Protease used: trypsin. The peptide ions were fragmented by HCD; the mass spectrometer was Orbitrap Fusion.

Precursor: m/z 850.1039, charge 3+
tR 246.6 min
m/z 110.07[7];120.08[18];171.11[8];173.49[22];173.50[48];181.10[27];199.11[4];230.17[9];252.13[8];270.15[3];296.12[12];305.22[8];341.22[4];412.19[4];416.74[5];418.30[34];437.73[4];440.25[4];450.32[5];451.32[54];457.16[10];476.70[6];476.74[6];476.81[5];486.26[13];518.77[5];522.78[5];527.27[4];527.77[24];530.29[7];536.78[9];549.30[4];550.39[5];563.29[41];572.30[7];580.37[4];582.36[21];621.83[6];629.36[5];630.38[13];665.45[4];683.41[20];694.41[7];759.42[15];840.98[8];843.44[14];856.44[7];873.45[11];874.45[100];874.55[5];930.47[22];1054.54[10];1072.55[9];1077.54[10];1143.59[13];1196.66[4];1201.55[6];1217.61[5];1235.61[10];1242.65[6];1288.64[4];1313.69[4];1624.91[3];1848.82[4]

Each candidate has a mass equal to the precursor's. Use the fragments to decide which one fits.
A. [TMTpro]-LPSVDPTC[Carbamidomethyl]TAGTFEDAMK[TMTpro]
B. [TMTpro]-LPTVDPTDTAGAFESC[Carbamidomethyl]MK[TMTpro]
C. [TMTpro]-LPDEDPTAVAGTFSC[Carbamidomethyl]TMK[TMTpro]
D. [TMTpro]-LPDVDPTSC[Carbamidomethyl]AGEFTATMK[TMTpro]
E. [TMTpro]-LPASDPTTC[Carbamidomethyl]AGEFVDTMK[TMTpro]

Choice C ([TMTpro]-LPDEDPTAVAGTFSC[Carbamidomethyl]TMK[TMTpro]).

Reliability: secure, 99%
Peak identities: 120.08 imm F, 171.11 int. AV, 181.10 int. PT-H2O, 199.11 int. PT, 252.13 int. PTA-H2O, 270.15 int. PTA, 305.22 intact tag, 418.30 b1, 440.25 int. PTAVA, 451.32 y1, 457.16 int. PDED, 582.36 y2, 630.38 b3, 683.41 y3, 759.42 b4, 843.44 y4, 856.44 b5-H2O, 874.45 b5, 930.47 y5, 1054.54 b7-H2O, 1072.55 b7, 1077.54 y6, 1143.59 b8, 1217.61 y8-H2O, 1235.61 y8, 1242.65 b9, 1288.64 y9-H2O, 1313.69 b10